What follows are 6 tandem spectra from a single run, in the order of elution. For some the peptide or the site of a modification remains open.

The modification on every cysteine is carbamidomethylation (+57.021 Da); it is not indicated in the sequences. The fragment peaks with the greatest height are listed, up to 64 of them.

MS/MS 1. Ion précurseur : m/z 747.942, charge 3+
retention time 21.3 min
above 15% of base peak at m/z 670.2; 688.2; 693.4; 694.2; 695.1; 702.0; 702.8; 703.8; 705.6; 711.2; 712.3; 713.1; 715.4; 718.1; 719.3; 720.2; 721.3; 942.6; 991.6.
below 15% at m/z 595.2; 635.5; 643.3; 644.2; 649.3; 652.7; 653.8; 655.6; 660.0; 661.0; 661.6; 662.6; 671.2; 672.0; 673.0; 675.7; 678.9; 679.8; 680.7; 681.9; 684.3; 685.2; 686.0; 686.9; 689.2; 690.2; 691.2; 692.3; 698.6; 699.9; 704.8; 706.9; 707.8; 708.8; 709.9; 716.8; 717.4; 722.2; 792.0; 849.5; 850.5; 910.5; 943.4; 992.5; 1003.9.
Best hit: M[Oxidation]LGEDS[Phospho]DEEEEM[Oxidation]DTSERK
Certainty: 0.75
Lower-ranked matches: M[Oxidation]LGEDSDEEEEM[Oxidation]DTS[Phospho]ERK (0.10)
Localization is not certain.
Peak labels under the best match: y11^2+ 699.9; b6-H2O 711.2; p-H3PO4^3+ 715.4; y13-H3PO4^2+ 792.0; y16^2+ 991.6

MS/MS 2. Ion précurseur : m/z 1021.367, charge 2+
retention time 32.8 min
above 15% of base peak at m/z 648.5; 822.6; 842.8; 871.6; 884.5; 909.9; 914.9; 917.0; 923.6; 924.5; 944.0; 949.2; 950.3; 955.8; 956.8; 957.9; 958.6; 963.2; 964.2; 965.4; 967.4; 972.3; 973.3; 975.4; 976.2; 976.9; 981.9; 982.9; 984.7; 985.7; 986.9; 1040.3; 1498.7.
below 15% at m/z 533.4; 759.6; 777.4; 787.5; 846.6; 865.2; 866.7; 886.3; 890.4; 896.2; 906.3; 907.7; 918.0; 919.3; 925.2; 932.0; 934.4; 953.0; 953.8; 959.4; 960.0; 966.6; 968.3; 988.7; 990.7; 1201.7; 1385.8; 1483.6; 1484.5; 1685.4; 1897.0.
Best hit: DSNELS[Phospho]DS[Phospho]AGEEDSADLK
Certainty: 0.95
Formula: C73H118N20O44P2 | Theoretical neutral mass: 2040.7086 Da
Peak labels: y5 533.4; y6 648.5; y7 777.4; y16-H3PO4^2+ 871.6; y8 906.3; y17-H3PO4^2+ 914.9; y9 963.2; y9 M+1 964.2; p-H3PO4^2+ 972.3; y11 1201.7; y13 1483.6; y13 M+1 1484.5

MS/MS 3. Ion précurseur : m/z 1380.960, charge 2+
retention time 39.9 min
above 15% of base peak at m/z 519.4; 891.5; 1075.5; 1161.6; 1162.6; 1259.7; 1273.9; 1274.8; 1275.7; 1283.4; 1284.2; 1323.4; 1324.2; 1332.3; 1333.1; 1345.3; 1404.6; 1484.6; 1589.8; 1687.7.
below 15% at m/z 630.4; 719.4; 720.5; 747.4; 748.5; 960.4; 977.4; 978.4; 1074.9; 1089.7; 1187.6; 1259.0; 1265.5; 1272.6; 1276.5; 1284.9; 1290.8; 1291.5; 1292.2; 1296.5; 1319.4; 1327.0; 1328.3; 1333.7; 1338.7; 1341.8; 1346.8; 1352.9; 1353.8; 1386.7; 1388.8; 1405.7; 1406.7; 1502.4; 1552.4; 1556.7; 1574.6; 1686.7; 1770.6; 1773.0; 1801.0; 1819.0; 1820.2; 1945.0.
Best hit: DHFYS[Phospho]DDDAIEADS[Phospho]EGDAEPCDK
Certainty: 0.90
Lower-ranked matches: DHFY[Phospho]SDDDAIEADS[Phospho]EGDAEPCDK (0.05)
Localization is not certain.
Formula: C106H151N27O54P2S | Theoretical neutral mass: 2759.9096 Da
Peak labels under the best match: y4 519.4; y5-H2O 630.4; y6 719.4; b6-H3PO4 747.4; y8 891.5; b7 960.4; b8-H3PO4 977.4; b8-H3PO4 M+1 978.4; b8 1075.5; y10-H3PO4 1089.7; b10-H3PO4 1161.6; y10 1187.6; b22-H3PO4^2+ 1259.0; b10 1259.7; y22-H3PO4^2+ 1274.8; b11-H3PO4 1290.8; p-H3PO4^2+ 1332.3; b11 1388.8; y13-H3PO4 1404.6; y13-H3PO4 M+1 1405.7; y13-H2O 1484.6; y13 1502.4; b13-H2O 1556.7; b13 1574.6; y15 1686.7; y15 M+1 1687.7; y17-H3PO4 1819.0; b17-H3PO4 1945.0

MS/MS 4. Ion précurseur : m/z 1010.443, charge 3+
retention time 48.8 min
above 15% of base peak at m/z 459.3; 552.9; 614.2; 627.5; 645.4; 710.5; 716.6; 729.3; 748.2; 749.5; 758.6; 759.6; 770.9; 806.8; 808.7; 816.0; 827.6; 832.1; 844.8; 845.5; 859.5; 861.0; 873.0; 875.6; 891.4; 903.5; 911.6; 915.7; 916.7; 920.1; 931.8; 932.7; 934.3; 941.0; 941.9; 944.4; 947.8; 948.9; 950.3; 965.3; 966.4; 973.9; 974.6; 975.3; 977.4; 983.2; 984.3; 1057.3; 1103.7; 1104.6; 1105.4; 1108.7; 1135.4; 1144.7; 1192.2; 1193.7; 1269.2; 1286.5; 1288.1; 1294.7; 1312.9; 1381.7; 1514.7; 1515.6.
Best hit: IAPCPS[Phospho]QDSLYSDPLDSTSAQAGEGVQR
Certainty: 0.45
Lower-ranked matches: IAPCPSQDS[Phospho]LYSDPLDSTSAQAGEGVQR (0.40)
Localization is not certain.
Peak labels under the best match: y4 459.3; y6-H2O 627.5; y6 645.4; y7 716.6; y15^2+ 758.6; b14^2+ 806.8; y16^2+ 816.0; y17^2+ 859.5; b16-H2O^2+ 911.6; y9 915.7; y18^2+ 941.0; y11 1103.7; b21-H3PO4^2+ 1108.7; y24^2+ or b11-H2O 1294.7; b11 1312.9; b13 1514.7; b13 M+1 1515.6

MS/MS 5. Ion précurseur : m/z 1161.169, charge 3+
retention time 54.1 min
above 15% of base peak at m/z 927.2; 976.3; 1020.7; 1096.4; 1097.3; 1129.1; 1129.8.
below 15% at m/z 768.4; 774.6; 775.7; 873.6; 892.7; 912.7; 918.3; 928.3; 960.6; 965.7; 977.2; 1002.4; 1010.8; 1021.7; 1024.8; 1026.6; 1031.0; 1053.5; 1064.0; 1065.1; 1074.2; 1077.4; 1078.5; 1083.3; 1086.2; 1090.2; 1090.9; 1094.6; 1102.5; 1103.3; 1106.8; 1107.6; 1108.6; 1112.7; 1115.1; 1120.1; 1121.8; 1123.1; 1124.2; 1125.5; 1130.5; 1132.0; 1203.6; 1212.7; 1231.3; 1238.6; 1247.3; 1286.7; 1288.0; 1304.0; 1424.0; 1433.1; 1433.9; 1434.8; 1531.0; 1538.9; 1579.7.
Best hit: KVPVQEIDDDFFPS[Phospho]S[Phospho]GEEAEAASVGEGGGGGRK
Certainty: 0.85
Formula: C141H219N39O60P2 | Theoretical neutral mass: 3480.4760 Da
Peak labels: y9 774.6; y10 873.6; b16-H3PO4^2+ 912.7; y11 960.6; y21-H3PO4^2+ or y20^2+ 976.3; y30^3+ 1053.5; b19-H3PO4^2+ 1077.4; y13 1102.5; b22-H3PO4^2+ 1212.7; b11 1286.7; b12 1433.9; b13 1531.0

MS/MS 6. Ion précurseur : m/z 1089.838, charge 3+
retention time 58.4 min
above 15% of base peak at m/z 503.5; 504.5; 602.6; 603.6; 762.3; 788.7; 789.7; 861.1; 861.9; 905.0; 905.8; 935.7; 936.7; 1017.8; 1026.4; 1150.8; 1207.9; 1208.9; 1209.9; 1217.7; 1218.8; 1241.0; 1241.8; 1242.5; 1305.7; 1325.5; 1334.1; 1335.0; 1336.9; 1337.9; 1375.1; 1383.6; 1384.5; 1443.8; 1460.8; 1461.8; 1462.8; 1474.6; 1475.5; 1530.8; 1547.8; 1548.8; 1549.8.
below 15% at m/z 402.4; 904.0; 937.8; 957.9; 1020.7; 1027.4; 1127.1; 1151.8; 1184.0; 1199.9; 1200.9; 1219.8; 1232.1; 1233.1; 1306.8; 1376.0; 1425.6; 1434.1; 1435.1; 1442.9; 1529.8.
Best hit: LS[Phospho]ALEM[Oxidation]LENSLYSPTWEGSQFWVTVQR
Certainty: 0.35
Lower-ranked matches: LSALEM[Oxidation]LENS[Phospho]LYSPTWEGSQFWVTVQR (0.35); LSALEM[Oxidation]LENSLYS[Phospho]PTWEGSQFWVTVQR (0.20); LSALEM[Oxidation]LENSLY[Phospho]SPTWEGSQFWVTVQR (0.05)
Localization is not certain.
Peak labels under the best match: y3 402.4; y4 503.5; y4 M+1 504.5; y5 602.6; y5 M+1 603.6; y12^2+ 762.3; y6 788.7; y6 M+1 789.7; y14^2+ 861.1; y7 935.7; y7 M+1 936.7; b16-H2O^2+ 957.9; y9 1150.8; y9 M+1 1151.8; b11-H3PO4 1199.9; y10 or y20^2+ 1207.9; b21^2+ 1241.0; y11 1336.9; b24^2+ 1434.1; b12-H2O 1442.9; b12-NH3 1443.8; b12 1460.8; b12 M+1 1461.8; b25-H2O^2+ 1474.6; b13-H2O 1529.8

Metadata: Organism: Homo sapiens. Recorded for this sample: strain: HEK293 SHP2 knockout; material: cells; genotype: SHP2 C459S/D425A substrate-trapping mutant; treatment: EGF. The protease used was trypsin. The spectra come from LTQ Orbitrap Velos, and fragmentation was by CID. Fragment m/z values are accurate only to about 0.5.